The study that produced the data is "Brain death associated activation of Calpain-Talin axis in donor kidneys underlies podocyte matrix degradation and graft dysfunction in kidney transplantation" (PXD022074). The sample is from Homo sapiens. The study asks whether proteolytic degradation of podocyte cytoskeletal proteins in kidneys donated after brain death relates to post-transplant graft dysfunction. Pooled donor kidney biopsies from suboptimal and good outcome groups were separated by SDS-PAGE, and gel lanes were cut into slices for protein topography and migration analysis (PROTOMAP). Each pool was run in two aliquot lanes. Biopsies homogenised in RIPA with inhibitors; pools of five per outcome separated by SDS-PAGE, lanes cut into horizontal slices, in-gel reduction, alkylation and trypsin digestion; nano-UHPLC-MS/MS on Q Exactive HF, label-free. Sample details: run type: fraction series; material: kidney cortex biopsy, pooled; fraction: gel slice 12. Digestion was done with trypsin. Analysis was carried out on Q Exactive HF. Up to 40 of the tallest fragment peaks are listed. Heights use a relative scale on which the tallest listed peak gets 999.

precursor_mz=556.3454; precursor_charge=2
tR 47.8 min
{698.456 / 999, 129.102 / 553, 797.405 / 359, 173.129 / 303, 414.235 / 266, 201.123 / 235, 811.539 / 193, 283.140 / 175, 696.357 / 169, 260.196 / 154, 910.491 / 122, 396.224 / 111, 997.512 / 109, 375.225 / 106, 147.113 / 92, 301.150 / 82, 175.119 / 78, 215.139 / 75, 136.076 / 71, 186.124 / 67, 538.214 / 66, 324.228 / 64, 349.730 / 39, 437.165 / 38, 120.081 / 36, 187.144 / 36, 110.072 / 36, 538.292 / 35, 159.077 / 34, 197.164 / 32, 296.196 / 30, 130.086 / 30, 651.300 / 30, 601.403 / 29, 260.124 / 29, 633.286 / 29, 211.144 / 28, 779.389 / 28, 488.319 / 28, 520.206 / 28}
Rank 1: DGKLPLLLSR (confidence 0.99)
Modifications: none; Precursor error: +0.1 ppm; Cleavages seen: 5 of 9; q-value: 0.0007; Neutral mass: 1110.676 Da; Order taken from the database: D1-K3, L7-S9
Peak labels: 175.12 [y1], 283.14 [b3-H2O], 301.15 [b3], 324.23 [internal-LPL], 349.73 [y6++], 396.22 [b4-H2O], 414.24 [b4], 488.32 [y4], 601.40 [y5], 698.46 [y6], 811.54 [y7]
Probably co-isolated: LSITGTYDLK, 2+, precursor 555.81. Ions: 147.11 [y1], 201.12 [b2], 260.20 [y2], 375.23 [y3], 696.36 [y6], 797.41 [y7], 910.49 [y8]